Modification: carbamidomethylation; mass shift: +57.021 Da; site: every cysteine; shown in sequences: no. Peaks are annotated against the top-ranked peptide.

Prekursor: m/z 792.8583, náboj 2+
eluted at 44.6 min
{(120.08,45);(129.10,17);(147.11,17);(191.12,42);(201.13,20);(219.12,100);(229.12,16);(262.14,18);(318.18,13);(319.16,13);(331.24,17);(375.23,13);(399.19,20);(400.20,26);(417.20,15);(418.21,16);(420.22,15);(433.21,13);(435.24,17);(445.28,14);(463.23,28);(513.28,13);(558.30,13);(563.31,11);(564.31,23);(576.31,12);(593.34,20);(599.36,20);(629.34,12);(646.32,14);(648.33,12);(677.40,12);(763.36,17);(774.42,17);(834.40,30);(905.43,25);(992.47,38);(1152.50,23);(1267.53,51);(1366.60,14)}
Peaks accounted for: 120.08 Imm-F | 129.10 y1-18 | 147.11 y1 | 191.12 a2 | 201.13 internal DL-28 | 219.12 b2 | 229.12 internal DL | 262.14 y2 | 318.18 b3 | 319.16 y3 | 420.22 y4 | 433.21 b4 | 648.33 y6 | 763.36 y7 | 834.40 y8 | 905.43 y9 | 992.47 y10 | 1152.50 y11 | 1267.53 y12 | 1366.60 y13
Possible sequences: {"FAVDCSAADDLTGDK": "very high, 99%"}
Molecular formula: C65H101N17O27S; Theoretical neutral mass: 1583.6774 Da; Intensity explained: 62%; Bonds covered: 12 of 14; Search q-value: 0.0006; Measured neutral mass: 1583.702 Da; Peptide ends: one end was not made by the enzyme; Order taken from the database: F1-A2, D10-L11

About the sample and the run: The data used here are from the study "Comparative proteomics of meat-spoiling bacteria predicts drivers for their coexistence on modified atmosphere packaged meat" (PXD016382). Sample conditions: material: bacterial cells; medium: meat simulation medium; time: exponential growth phase. Cleaved with trypsin. Recorded with HCD fragmentation (instrument: Q Exactive HF-X).